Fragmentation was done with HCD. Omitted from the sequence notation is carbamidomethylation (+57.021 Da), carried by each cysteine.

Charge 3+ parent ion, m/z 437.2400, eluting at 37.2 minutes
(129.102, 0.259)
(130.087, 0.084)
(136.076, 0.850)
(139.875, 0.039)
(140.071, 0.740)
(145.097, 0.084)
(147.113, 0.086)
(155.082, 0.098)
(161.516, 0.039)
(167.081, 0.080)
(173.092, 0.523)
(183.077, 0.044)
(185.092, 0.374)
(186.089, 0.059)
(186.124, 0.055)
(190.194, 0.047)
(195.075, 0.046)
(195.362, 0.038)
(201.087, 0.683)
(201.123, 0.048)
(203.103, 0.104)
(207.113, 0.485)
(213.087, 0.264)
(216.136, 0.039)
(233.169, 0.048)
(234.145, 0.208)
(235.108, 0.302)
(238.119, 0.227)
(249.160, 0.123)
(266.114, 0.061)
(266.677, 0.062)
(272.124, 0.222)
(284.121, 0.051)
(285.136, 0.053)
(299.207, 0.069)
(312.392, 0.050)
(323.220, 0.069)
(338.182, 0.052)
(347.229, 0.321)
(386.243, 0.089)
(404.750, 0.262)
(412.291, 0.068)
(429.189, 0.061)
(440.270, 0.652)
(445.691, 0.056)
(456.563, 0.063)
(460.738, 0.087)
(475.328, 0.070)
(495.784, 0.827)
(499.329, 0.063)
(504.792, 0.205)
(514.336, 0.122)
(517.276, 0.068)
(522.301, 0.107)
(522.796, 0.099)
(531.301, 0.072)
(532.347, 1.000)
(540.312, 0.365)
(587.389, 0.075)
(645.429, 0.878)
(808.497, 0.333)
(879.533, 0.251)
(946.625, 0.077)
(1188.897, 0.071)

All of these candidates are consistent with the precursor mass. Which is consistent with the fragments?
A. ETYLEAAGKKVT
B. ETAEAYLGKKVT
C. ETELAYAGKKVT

B - ETAEAYLGKKVT. b and y ions that find a matching peak: 5 for A, 12 for B and 5 for C.

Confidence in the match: 0.99
What each peak is: {"y(3)": 347.229, "y(4)": 475.328, "y(5)": 532.347, "y(5)(2+)": 266.677, "y(6)": 645.429, "y(6)(2+)": 323.220, "y(7)": 808.497, "y(7)(2+)": 404.750, "y(8)": 879.533, "y(8)(2+)": 440.270, "y(9)(2+)": 504.792, "y(10)(2+)": 540.312, "y(2)-18": 201.123, "y(5)-18": 514.336, "y(9)-18(2+)": 495.784, "y(10)-18(2+)": 531.301, "b(2)-18": 213.087, "a(2)": 203.103, "TA-28 internal": 145.097, "TA-18 internal": 155.082, "TA internal": 173.092, "AE-18 internal": 183.077, "GK internal": 186.124, "AE internal": 201.087, "AY-28 internal": 207.113, "AY internal": 235.108, "AEA internal": 272.124, "LGK internal": 299.207, "imm(Y)": 136.076}